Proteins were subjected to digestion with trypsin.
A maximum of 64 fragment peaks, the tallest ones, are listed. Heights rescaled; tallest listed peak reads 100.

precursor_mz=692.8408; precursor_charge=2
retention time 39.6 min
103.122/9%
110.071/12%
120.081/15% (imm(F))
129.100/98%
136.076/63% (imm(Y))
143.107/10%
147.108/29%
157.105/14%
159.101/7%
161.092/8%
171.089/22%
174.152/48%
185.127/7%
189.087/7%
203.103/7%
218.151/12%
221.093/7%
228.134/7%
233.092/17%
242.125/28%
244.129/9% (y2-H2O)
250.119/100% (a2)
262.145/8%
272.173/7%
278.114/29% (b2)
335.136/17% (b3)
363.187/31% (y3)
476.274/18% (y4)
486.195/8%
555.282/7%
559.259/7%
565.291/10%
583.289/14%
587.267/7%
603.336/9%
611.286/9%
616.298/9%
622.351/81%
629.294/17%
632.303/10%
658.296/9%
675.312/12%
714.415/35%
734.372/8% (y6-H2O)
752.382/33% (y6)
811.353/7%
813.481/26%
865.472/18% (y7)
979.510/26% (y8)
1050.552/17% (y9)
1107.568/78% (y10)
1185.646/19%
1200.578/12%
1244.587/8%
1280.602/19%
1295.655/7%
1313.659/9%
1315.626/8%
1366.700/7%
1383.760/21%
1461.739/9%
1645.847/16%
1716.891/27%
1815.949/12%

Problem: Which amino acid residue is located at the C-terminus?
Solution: K (lysine).

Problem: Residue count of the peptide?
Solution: Length: 12 residues.

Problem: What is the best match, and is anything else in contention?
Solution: NYGANLEFITDK [very high]